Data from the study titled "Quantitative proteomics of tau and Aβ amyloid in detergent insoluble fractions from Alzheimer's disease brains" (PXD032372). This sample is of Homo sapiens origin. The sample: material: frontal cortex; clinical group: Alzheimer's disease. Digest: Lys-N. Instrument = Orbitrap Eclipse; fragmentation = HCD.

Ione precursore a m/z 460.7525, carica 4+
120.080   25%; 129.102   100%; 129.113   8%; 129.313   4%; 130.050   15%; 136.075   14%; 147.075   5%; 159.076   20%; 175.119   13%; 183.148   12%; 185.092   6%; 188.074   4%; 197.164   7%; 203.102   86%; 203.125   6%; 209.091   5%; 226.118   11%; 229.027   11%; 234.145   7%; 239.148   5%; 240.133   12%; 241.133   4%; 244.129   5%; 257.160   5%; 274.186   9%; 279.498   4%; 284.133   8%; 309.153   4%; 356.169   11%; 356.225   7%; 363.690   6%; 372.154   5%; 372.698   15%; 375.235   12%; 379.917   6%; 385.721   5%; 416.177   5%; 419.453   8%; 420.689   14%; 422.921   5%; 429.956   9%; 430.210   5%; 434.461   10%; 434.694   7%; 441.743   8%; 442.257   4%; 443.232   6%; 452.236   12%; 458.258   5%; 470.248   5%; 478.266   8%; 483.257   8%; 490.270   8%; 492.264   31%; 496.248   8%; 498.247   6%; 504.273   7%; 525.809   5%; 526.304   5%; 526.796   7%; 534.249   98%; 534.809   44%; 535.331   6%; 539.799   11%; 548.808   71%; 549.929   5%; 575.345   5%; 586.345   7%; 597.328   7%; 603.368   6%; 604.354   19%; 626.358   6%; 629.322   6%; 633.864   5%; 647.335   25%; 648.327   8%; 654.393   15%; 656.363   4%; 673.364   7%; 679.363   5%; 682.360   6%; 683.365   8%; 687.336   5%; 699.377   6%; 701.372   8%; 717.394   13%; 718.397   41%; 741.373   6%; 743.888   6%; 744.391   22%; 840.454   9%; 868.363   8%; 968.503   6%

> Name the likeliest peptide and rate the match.
KQVSGPERTIPITREE
Match confidence: 99%

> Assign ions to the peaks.
120.080 is b2-H2O²⁺, 129.113 is imm(R), 130.050 is y1-H2O, 226.118 is VSG-H2O internal, 239.148 is b2-H2O, 240.133 is b2-NH3, 244.129 is VSG internal, 257.160 is b2, 356.225 is b3, 363.690 is b7²⁺, 372.698 is y6²⁺, 416.177 is y3-NH3, 441.743 is b8²⁺, 483.257 is b5-NH3, 492.264 is b9²⁺, 534.249 is y4, 539.799 is b10-H2O²⁺, 548.808 is b10²⁺, 597.328 is b6, 629.322 is y5-H2O, 647.335 is y5, 699.377 is y12²⁺, 744.391 is y6, 840.454 is y7-NH3